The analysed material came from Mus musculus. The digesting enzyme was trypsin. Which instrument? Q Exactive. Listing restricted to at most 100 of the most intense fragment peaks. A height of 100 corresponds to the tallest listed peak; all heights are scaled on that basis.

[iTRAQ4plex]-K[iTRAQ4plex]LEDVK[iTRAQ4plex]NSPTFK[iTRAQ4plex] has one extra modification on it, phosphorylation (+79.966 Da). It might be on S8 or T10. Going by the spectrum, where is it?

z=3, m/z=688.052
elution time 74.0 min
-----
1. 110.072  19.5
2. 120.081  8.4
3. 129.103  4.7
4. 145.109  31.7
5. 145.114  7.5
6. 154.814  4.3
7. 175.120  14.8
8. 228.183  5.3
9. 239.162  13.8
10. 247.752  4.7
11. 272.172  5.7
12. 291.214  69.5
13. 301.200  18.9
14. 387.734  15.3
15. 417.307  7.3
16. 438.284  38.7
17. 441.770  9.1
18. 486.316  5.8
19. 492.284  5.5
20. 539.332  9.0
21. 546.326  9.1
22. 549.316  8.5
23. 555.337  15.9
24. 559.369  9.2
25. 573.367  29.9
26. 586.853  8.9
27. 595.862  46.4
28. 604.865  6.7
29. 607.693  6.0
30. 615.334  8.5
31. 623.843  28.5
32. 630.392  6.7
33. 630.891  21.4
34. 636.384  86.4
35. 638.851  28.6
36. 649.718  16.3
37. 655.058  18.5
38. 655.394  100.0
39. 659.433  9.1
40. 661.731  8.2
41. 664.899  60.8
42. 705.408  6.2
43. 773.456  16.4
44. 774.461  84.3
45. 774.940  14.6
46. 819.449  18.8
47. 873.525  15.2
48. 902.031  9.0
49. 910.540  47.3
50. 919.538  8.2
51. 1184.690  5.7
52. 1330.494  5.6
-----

The signal assigned to y(3) at 539.332 and y(4) at 636.384 is compatible with S8 and not with T10. [iTRAQ4plex]-K[iTRAQ4plex]LEDVK[iTRAQ4plex]NS[Phospho]PTFK[iTRAQ4plex], modified at S8.

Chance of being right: 99%
Marked peaks: 655.394 = precursor-H3PO4 3+, 636.384 = y(4), 774.461 = b(4), 291.214 = y(1), 664.899 = b(8)-H3PO4 2+, 595.862 = y(8)-H3PO4 2+, 438.284 = y(2), 145.109 = tag ion, 573.367 = b(6) 2+, 819.449 = y(6)-H3PO4, 387.734 = b(4) 2+, 873.525 = b(5), 546.326 = y(7)-H3PO4 2+, 659.433 = b(3), 539.332 = y(3), 120.081 = imm(F), 417.307 = b(1), 630.392 = b(7) 2+, 705.408 = y(5)-H3PO4, 486.316 = internal VK[iTRAQ4plex]N